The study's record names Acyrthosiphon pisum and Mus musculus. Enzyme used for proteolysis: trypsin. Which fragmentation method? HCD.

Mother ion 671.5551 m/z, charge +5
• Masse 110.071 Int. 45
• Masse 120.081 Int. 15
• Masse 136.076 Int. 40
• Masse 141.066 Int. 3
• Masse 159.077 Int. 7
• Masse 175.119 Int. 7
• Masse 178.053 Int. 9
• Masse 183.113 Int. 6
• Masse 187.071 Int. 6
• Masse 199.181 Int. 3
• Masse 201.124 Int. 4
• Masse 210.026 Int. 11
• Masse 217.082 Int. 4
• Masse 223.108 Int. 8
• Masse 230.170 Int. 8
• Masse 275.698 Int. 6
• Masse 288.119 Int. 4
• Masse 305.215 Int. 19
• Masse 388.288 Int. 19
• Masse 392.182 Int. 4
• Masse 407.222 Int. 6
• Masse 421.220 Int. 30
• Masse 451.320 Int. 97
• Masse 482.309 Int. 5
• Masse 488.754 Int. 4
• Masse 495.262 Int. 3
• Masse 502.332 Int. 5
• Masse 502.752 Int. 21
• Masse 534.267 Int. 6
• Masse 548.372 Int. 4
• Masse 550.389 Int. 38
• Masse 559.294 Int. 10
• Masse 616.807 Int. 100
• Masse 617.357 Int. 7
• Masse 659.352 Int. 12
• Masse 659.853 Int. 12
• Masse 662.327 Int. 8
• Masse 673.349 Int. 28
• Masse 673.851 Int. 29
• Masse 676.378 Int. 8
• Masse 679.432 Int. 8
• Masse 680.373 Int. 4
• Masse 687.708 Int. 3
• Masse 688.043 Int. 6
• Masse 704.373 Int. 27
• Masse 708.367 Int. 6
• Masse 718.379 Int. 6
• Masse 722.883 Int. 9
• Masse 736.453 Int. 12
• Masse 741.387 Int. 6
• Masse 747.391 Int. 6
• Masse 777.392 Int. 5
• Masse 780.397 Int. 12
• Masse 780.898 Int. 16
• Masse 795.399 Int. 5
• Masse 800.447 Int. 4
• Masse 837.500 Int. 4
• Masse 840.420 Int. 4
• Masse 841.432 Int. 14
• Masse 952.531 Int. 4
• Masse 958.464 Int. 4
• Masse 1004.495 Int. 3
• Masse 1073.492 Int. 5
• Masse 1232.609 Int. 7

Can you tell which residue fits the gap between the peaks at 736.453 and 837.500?
Difference 101.047, in line with threonine (T) (residue mass 101.048).

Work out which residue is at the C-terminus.
The residue is lysine (K).

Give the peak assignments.
| m/z | ion |
|---|---|
| 451.320 | y1 +K[TMTpro] |
| 550.389 | y2 +V |
| 275.698 | y2 2+ |
| 679.432 | y3 +E |
| 736.453 | y4 +G |
| 837.500 | y5 +T |
| 952.531 | y6 +D |
| 534.267 | b4 |
| 704.373 | b6 +GI |
| 841.432 | b7 +H |
| 421.220 | b7 2+ |
| 1004.495 | b8 +Y |
| 502.752 | b8 2+ |
| 559.294 | b9 2+ +L |
| 1232.609 | b10 +D |
| 616.807 | b10 2+ |
| 673.349 | b11 2+ +I |
| 722.883 | b12 2+ +V |
| 780.397 | b13 2+ +D |
| 120.081 | b2-NH3 2+ |
| 676.378 | a6 |
| 141.066 | TG-H2O internal |
| 159.077 | TG internal |
| 187.071 | GE internal |
| 217.082 | DT internal |
| 288.119 | TGE internal |
| 392.182 | YLD internal |
| 680.373 | C[Carbamidomethyl]K[TMTpro]S internal |
| 708.367 | DC[Carbamidomethyl]K[TMTpro] internal |
| 795.399 | DC[Carbamidomethyl]K[TMTpro]S internal |
| 110.071 | imm. H |
| 136.076 | imm. Y |
| 305.215 | whole tag |
| 673.851 | b11 2+ iso1 |
| 780.898 | b13 2+ iso1 |

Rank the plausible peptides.
VRYDGIHYLDIVDC[Carbamidomethyl]K[TMTpro]SYDTGEVK[TMTpro] (confidence 99%)